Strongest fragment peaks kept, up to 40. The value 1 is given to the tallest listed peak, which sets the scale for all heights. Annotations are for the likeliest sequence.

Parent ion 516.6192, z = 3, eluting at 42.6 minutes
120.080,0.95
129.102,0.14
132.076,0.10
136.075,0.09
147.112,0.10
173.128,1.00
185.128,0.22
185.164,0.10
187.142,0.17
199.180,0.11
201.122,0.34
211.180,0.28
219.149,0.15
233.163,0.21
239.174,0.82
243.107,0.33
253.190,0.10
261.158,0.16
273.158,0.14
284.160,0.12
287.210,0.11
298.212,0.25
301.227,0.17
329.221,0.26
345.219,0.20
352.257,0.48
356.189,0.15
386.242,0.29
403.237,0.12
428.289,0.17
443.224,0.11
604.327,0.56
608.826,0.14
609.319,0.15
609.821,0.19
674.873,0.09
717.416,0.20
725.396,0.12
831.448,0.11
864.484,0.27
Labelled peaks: 173.13 -> a2+, 120.08 -> imm(F), 604.33 -> y5+, 201.12 -> b2+, 864.48 -> y7+, 717.42 -> y6+, 129.10 -> y1-H2O+, 608.83 -> y10-NH3++, 443.22 -> b4+, 831.45 -> b7+, 147.11 -> y1+
Peptide call: SLNQLQFLSPK[+58.0055]SK, 70% or other, 30%

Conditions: Organism(s): Caenorhabditis elegans. Sample conditions: material: embryos; treatment: heat stress (26 °C); extract: GFP-Trap immunoprecipitation. Enzyme used for proteolysis: trypsin. Acquisition details: instrument Orbitrap Exploris 480, fragmentation HCD.